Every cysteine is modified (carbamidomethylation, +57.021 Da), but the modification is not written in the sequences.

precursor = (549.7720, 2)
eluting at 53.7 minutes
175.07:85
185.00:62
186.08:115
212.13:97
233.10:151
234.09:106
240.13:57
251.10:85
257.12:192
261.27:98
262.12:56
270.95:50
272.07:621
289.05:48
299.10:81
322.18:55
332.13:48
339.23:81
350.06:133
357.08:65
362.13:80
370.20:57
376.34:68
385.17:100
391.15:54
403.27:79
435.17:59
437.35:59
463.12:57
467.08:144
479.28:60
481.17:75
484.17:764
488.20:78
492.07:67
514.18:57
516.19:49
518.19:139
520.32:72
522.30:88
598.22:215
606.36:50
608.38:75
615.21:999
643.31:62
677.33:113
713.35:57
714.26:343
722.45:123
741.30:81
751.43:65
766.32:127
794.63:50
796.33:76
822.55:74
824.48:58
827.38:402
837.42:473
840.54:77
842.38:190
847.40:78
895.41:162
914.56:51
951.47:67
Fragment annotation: y(1) 175.07; b(2) 186.08; b(3)-NH3 240.13; b(3) 257.12; y(2) 272.07; y(5)-H2O^2 299.10; a(4) 357.08; y(3)-NH3 370.20; b(4) 385.17; b(5)-NH3 or y(4)-NH3 467.08; y(4) or b(5) 484.17; b(6)-NH3 or y(5)-NH3 598.22; y(5) 615.21; y(6) 714.26; b(8) 827.38; y(7) 842.38; y(8)-H2O 895.41
Shortlist:
1. NAAQVMPDPR | 99%
PTMs: none
Chemical formula: C45H75N15O15S
Monoisotopic mass: 1097.5288 Da
Precursor error: +0.6 ppm
Intensity explained: 54%
Cleavages seen: 6 of 9
Precursor neutral mass: 1097.529 Da

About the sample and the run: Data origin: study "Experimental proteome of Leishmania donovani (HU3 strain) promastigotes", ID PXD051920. Sample source (organism): Leishmania donovani. Conditions of this sample: strain: HU3; material: promastigote cells; time: mid-logarithmic growth phase; medium: RPMI with 10% fetal bovine serum and hemin. Digestion of the proteins employed trypsin. The experiment used LTQ Orbitrap Velos as its mass spectrometer. Fragment masses are of low resolution, good to about 0.5 m/z.